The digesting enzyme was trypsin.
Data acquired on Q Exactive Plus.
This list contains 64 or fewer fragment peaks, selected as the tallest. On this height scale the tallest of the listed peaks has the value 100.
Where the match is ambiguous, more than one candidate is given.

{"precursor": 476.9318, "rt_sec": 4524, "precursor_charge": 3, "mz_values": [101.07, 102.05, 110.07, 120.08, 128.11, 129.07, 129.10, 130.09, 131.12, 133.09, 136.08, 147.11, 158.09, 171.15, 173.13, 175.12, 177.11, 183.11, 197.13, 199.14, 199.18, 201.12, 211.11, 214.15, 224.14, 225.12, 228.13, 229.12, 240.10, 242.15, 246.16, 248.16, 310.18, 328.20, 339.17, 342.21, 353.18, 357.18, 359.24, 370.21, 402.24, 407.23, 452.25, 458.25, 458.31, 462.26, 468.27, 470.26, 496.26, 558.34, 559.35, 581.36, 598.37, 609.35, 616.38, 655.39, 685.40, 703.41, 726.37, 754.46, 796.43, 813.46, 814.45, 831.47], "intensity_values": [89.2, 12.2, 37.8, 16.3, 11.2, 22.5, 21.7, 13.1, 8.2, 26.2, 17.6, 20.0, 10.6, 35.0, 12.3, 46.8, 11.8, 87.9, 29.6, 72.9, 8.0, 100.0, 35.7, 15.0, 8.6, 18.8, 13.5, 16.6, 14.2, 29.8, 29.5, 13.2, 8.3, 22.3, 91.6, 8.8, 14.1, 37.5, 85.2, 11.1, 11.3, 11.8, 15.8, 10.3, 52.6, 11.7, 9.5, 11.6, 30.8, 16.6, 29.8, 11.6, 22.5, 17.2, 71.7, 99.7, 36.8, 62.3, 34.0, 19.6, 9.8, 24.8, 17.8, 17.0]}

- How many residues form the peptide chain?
  Residue count: 13.

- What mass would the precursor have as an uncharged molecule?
  Take the m/z, subtract 1.00728, multiply what remains by 3, and you get 1427.774 Da.

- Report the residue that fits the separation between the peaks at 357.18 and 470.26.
  The spacing comes out at 113.08. That corresponds to leucine or isoleucine (L/I), residue mass 113.08.

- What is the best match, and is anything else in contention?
  EVQLQQSGTVLAR
P(correct): 0.90

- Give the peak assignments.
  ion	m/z
imm Q	101.07
a1	102.05
y1-NH3	158.09
y1	175.12
a2	201.12
b2-H2O	211.11
int. QL-CO	214.15
int. VQ	228.13
b2	229.12
int. QL	242.15
y2	246.16
b3-H2O	339.17
y3-NH3	342.21
b3	357.18
y3	359.24
int. QLQ	370.21
y8-H2O²⁺	407.23
b4-H2O	452.25
y4	458.31
b4	470.26
y5	559.35
y6-H2O	598.37
y6	616.38
y7-H2O	685.40
y7	703.41
b6	726.37
y8-H2O	813.46
y8-NH3	814.45
y8	831.47

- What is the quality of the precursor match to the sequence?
  m/z (calc) = 476.9317; error = +0.2 ppm.

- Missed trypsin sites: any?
  No site was missed.